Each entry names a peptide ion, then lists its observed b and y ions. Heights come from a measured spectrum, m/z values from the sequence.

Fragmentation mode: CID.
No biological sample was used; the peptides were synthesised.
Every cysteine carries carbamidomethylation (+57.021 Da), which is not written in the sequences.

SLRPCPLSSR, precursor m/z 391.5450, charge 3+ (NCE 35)
175.119/4.0 [y1]
201.123/10.0 [b2]
262.151/12.0 [y2]
280.164/71.0 [y5 2+]
307.658/50.0 [b5 2+]
349.183/100.0 [y3]
356.184/27.0 [b6 2+]
357.224/18.0 [b3]
360.179/3.0 [y6 2+]
408.705/20.0 [y7 2+]
412.726/57.0 [b7 2+]
454.277/3.0 [b4]
456.242/10.0 [b8 2+]
462.267/12.0 [y4]
486.756/36.0 [y8 2+]
499.758/2.0 [b9 2+]
543.298/3.0 [y9 2+]
559.320/98.0 [y5]
614.308/37.0 [b5]

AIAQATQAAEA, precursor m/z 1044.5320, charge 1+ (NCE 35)
455.261/2.0 [b5]
489.230/2.0 [y5]
556.309/9.0 [b6]
590.278/4.0 [y6]
661.315/3.0 [y7]
684.367/12.0 [b7]
755.405/36.0 [b8]
789.374/4.0 [y8]
826.442/52.0 [b9]
860.411/7.0 [y9]
955.484/100.0 [b10]
973.495/2.0 [y10]

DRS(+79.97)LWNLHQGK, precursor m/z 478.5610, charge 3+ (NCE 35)
204.134/11.4 [y2]
235.130/14.3 [y4 2+]
272.135/5.7 [b2]
276.613/2.9 [b4 2+]
291.672/14.3 [y5 2+]
332.193/20.0 [y3]
348.693/40.0 [y6 2+]
369.652/17.1 [b5 2+]
426.674/14.3 [b6 2+]
439.134/17.1 [b3]
441.733/34.3 [y7 2+]
469.252/100.0 [y4]
498.275/17.1 [y8 2+]
552.218/22.9 [b4]
581.774/2.9 [y9 2+]
582.336/37.1 [y5]
615.774/5.7 [b9 2+]
644.285/22.9 [b10 2+]
659.824/2.9 [y10 2+]
696.379/82.8 [y6]
738.297/17.1 [b5]
852.340/17.1 [b6]
965.424/5.7 [b7]